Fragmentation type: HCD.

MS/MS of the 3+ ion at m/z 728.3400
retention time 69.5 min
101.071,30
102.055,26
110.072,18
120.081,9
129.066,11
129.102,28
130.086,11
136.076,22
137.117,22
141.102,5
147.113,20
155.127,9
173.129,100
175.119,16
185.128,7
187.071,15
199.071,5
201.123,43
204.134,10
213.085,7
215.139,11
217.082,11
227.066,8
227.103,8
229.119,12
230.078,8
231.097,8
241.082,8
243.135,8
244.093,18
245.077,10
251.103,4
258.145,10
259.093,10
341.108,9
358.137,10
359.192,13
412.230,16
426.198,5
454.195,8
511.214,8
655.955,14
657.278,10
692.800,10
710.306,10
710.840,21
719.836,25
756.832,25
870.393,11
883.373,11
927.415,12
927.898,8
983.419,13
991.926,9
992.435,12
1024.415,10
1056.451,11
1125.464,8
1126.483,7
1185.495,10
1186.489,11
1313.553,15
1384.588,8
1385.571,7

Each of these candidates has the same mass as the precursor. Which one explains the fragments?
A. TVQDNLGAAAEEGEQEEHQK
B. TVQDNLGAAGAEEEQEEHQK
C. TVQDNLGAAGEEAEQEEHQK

Choice B, TVQDNLGAAGAEEEQEEHQK. Matched b and y ions per candidate: 12 for A, 14 for B and 12 for C.

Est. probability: 0.99
Identified fragments: 101.071 (Imm-Q), 102.055 (Imm-E), 110.072 (Imm-H), 129.066 (int(GA)), 129.102 (y1-H2O), 130.086 (y1-NH3), 147.113 (y1), 173.129 (a2), 201.123 (b2), 230.078 (int(DN)), 231.097 (int(EE-CO)), 241.082 (int(EE-H2O)), 244.093 (int(QD)), 258.145 (y2-NH3), 259.093 (int(EE)), 358.137 (int(QDN)), 412.230 (y3), 426.198 (b4-H2O), 657.278 (y11^2+), 692.800 (y12^2+), 756.832 (y14^2+), 870.393 (y16^2+), 927.415 (y7), 927.898 (y17^2+), 983.419 (y18-NH3^2+), 991.926 (y18^2+), 992.435 (y18^2+ isotope), 1056.451 (y8), 1185.495 (y9), 1186.489 (y9 isotope), 1313.553 (y11), 1384.588 (y12)